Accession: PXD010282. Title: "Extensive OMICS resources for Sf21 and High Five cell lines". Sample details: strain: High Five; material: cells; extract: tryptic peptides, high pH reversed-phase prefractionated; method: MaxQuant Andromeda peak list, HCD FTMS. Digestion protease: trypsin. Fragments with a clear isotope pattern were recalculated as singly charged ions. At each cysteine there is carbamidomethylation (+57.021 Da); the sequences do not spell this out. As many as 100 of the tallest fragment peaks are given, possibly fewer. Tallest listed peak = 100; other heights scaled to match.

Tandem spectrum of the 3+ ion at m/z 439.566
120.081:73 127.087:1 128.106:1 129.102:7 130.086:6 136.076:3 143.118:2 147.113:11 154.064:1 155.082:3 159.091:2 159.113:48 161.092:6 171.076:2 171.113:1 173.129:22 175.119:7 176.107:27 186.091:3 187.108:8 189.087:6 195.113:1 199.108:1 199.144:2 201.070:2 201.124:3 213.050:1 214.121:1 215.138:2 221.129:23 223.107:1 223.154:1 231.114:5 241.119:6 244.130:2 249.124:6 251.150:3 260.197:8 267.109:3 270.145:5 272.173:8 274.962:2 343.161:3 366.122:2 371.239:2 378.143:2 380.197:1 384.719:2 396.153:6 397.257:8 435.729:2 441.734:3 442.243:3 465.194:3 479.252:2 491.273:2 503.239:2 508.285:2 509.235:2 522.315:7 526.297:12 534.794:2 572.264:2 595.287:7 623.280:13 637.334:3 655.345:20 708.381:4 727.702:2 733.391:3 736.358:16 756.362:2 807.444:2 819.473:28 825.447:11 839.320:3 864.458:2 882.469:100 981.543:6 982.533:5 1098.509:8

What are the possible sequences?
1. FTSVGGLEEHIK, near certain

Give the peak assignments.
imm(F) = 120.081, y(1)-H2O = 129.102, y(1)-NH3 = 130.086, internal GL-CO = 143.118, y(1) = 147.113, internal SV-CO = 159.113, internal TS-CO = 161.092, internal TS-H2O = 171.076, internal GL = 171.113, internal SV = 187.108, internal TS = 189.087, internal VGG = 214.121, a(2) = 221.129, internal HI-CO = 223.154, b(2)-H2O = 231.114, internal SVG = 244.130, b(2) = 249.124, internal HI = 251.150, y(2) = 260.197, internal EH = 267.109, internal EEH-H2O = 378.143, y(6)++ = 384.719, internal EEH = 396.153, y(3) = 397.257, y(8)++ = 441.734, y(9)++ = 491.273, y(4)-H2O = 508.285, internal LEEH = 509.235, y(4) = 526.297, y(10)++ = 534.794, y(5)-H2O = 637.334, y(5) = 655.345, y(7)-H2O = 807.444, y(7) = 825.447, y(8)-H2O = 864.458, y(8) = 882.469, y(9) = 981.543

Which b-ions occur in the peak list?
b2.

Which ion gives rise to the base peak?
The peak at m/z 882.469 is assigned to y(8), which represents the last 8 residues (GGLEEHIK), charge 1+.

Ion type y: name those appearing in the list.
y1, y2, y3, y4, y5, y6, y7, y8, y9 and y10.